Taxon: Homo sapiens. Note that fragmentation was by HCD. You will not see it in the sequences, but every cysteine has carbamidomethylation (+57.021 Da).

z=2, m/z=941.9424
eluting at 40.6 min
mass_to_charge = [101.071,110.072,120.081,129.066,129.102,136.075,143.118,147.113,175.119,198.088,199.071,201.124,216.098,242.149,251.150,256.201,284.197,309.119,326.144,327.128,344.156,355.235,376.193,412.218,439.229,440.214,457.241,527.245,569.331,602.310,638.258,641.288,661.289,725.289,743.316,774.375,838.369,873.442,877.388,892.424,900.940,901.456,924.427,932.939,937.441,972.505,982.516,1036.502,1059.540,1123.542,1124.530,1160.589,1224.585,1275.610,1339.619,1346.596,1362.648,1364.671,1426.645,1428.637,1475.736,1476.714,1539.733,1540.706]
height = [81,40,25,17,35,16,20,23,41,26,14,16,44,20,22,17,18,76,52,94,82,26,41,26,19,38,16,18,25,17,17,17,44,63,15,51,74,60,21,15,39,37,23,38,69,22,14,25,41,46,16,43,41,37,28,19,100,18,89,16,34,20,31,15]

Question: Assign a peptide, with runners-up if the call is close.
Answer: QSQISDTSVVLSM(+15.99)DNSR (confidence 0.99)

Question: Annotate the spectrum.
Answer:
a1	101.071
y1	175.119
b2-H2O	198.088
b2-NH3	199.071
int IS	201.124
b2	216.098
int QI	242.149
b3-H2O	326.144
b3-NH3	327.128
b3	344.156
y3	376.193
b4-H2O	439.229
b4-NH3	440.214
b4	457.241
b5-NH3	527.245
y5	638.258
b6-H2O	641.288
y6-CH4SO	661.289
y6	725.289
b7-NH3	743.316
y7-CH4SO	774.375
y7	838.369
y8-CH4SO	873.442
precursor-H2O^2+	932.939
y8	937.441
y9-CH4SO	972.505
y9	1036.502
y10-CH4SO	1059.540
y10	1123.542
y11-CH4SO	1160.589
y11	1224.585
y12-CH4SO	1275.610
y12	1339.619
y13-CH4SO	1362.648
y13	1426.645
y14-CH4SO	1475.736
y14	1539.733

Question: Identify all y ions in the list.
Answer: y1, y3, y5, y6, y7, y8, y9, y10, y11, y12, y13 and y14.